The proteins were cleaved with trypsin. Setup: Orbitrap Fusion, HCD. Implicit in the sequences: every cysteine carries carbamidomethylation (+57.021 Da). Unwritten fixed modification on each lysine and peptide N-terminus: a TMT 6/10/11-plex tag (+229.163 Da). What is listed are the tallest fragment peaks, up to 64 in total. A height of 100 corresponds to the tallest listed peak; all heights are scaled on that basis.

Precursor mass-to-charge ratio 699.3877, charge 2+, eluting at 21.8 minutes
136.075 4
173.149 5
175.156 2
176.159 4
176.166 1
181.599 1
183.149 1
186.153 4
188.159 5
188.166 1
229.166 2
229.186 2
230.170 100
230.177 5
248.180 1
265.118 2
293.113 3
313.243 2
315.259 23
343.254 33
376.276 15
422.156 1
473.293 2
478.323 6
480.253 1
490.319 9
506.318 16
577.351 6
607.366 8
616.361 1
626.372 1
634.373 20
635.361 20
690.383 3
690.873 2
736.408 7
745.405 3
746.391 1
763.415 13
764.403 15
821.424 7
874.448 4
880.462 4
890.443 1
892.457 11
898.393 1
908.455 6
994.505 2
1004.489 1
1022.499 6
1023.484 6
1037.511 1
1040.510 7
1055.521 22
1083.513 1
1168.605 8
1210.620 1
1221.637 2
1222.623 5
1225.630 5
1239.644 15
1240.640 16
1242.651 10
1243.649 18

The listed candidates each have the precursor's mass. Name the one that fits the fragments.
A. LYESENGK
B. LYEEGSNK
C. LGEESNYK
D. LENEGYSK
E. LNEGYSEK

B, which is LYEEGSNK. Series b and y, matched ions: 8 for A, 14 for B, 5 for C, 5 for D and 4 for E.

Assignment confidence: confident
Ions assigned: Y immonium 136.075; cleaved tag 230.170; int YE-CO 265.118; int YE 293.113; a1+ 315.259; b1+ 343.254; y1+ 376.276; int YEE 422.156; y2-NH3+ 473.293; a2+ 478.323; y2+ 490.319; b2+ 506.318; y3+ 577.351; a3+ 607.366; y4-H2O+ 616.361; y4+ 634.373; b3+ 635.361; precursor-H2O++ 690.383; precursor-NH3++ 690.873; a4+ 736.408; y5-H2O+ 745.405; b4-H2O+ 746.391; y5+ 763.415; b4+ 764.403; b5+ 821.424; y6-H2O+ 874.448; a6+ 880.462; b6-H2O+ 890.443; y6+ 892.457; b6+ 908.455; a7+ 994.505; b7-H2O+ 1004.489; b7+ 1022.499; y7-H2O+ 1037.511; y7+ 1055.521